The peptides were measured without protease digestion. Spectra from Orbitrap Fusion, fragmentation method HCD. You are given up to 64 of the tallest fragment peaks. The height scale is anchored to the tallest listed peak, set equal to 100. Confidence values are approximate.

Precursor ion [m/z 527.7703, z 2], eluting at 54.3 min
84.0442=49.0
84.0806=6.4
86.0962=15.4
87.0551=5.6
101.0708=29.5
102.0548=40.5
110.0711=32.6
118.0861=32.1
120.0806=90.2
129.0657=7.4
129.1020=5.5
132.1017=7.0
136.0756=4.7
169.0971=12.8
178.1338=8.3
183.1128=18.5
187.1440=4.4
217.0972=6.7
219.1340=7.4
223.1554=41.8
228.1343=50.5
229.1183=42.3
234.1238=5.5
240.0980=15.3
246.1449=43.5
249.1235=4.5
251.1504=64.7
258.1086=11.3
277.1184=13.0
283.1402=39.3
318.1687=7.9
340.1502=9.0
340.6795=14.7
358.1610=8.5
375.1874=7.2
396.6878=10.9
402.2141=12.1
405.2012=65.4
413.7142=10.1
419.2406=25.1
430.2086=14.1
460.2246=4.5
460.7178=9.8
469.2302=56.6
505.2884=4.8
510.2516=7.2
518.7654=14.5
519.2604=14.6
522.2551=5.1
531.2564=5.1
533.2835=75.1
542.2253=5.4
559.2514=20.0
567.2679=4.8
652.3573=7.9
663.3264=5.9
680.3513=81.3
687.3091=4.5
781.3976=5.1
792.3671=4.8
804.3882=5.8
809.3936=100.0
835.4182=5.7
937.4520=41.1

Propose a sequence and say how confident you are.
HLPANFEQV
ID confidence: 99%

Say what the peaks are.
y1 = 118.0861; y2 = 246.1449; y3 = 375.1874; y4 = 522.2551; y7 = 804.3882; b2 = 251.1504; b4 = 419.2406; b5 = 533.2835; b6 = 680.3513; b6++ = 340.6795; b7 = 809.3936; b7++ = 405.2012; b8 = 937.4520; b8++ = 469.2302; y2-H2O = 228.1343; y2-NH3 = 229.1183; y3-NH3 = 358.1610; b6-NH3 = 663.3264; b7-NH3 = 792.3671; b7-NH3++ = 396.6878; b8-H2O++ = 460.2246; b8-NH3++ = 460.7178; a2 = 223.1554; a5 = 505.2884; a6 = 652.3573; a7 = 781.3976; precursor-H2O++ = 518.7654; precursor-NH3++ = 519.2604; internal PA = 169.0971; internal EQ-H2O = 240.0980; internal FE-CO = 249.1235; internal EQ = 258.1086; internal FE = 277.1184; internal PAN = 283.1402; internal PANF = 430.2086; internal PANFE = 559.2514; internal PANFEQ = 687.3091; Imm-E-H2O = 84.0442; Imm-L/I = 86.0962; Imm-N = 87.0551; Imm-Q = 101.0708; Imm-E = 102.0548; Imm-H = 110.0711; Imm-F = 120.0806

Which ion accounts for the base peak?
Ion: b7. m/z: 809.3936. Corresponds to the first 7 residues (HLPANFE), charge 1+.

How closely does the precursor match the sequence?
The calculated m/z equals 527.7694; accordingly, the error equals +1.6 ppm.

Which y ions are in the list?
y1, y2, y3, y4 and y7.

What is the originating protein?
Telomere-associated protein RIF1 (RIF1, Q5UIP0), residues 352 to 360.